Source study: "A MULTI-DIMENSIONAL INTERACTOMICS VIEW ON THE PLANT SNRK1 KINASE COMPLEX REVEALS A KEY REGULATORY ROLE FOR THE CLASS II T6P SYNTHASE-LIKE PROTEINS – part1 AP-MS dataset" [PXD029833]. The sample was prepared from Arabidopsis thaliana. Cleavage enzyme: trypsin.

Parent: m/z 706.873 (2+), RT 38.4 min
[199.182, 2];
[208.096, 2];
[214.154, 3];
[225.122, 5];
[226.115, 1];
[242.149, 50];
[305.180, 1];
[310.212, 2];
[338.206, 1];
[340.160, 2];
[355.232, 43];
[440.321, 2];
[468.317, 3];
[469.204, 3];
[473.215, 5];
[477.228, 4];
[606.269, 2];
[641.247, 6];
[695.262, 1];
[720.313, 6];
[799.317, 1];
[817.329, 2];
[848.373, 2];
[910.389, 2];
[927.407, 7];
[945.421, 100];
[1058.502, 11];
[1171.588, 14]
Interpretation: IQLIPQNEGDASK
Confidence: 99%
Modifications: none
Elemental formula: C60H101N17O22
Intensity explained: 96%
Backbone bonds with an ion: 8 of 12
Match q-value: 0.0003
Assignments: 214.154 a2 | 225.122 b2-17 | 226.115 PQ internal | 242.149 b2 | 305.180 y3 | 338.206 b3-17 | 340.160 PQN internal | 355.232 b3 | 440.321 a4 | 468.317 b4 | 469.204 PQNE internal | 473.215 y9^2+ | 477.228 y5 | 606.269 y6 | 641.247 PQNEGD internal | 720.313 y7 | 848.373 y8 | 927.407 y9-18 | 945.421 y9 | 1058.502 y10 | 1171.588 y11